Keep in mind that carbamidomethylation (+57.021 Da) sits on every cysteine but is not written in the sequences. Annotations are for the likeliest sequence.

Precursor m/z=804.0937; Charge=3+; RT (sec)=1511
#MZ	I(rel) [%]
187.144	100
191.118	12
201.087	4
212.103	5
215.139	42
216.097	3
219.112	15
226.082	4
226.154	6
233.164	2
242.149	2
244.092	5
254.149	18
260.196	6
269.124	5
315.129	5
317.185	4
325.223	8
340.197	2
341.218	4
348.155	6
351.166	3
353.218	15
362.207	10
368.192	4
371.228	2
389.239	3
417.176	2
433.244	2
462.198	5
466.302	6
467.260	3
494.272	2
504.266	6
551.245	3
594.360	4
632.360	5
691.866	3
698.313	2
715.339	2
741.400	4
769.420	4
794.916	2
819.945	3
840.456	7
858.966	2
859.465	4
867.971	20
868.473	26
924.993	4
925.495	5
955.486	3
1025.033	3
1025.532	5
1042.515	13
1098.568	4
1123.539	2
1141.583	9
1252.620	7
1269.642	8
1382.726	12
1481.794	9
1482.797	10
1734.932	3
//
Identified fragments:
mz,ion
260.196,y2 +LK
389.239,y3 +E
504.266,y4 +D
632.360,y5 +K
769.420,y6 +H
840.456,y7 +A
955.486,y8 +D
1042.515,y9 +S
1141.583,y10 +V
1269.642,y11 +Q
1382.726,y12 +I
691.866,y12++
1481.794,y13 +V
741.400,y13++
1734.932,y16 +PGV
867.971,y16++
924.993,y17++ +N
1025.033,y19++ +AE
1098.568,y20++ +F
215.139,b2 +TL
362.207,b3 +F
433.244,b4 +A
371.228,y3-H2O
1252.620,y11-NH3
858.966,y16-H2O++
859.465,y16-NH3++
187.144,a2
191.118,internal FA-CO
201.087,internal AE
212.103,internal NP
216.097,internal EN-CO
219.112,internal FA
226.082,internal EN-H2O
242.149,internal IQ
244.092,internal EN
254.149,internal PGV
269.124,internal NPG
315.129,internal AEN
341.218,internal VIQ
348.155,internal FAE
353.218,internal PGVV
368.192,internal NPGV
462.198,internal FAEN
466.302,internal PGVVI
594.360,internal PGVVIQ
868.473,y16++ M+1
925.495,y17++ M+1
1025.532,y19++ M+1
1482.797,y13 M+1
Peptide matches: {"TLFAENPGVVIQVSDAHKDELK": 0.99}
Chemical formula: C107H172N28O35
Explained intensity: 91%
Backbone bonds with an ion: 17 of 21
Measured neutral mass: 2409.259 Da
Order not fixed by the main ion series: T1-L2, P7-V9, L21-K22

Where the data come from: The peptides come from proteins digested with trypsin. Spectra were recorded on Q Exactive using HCD fragmentation.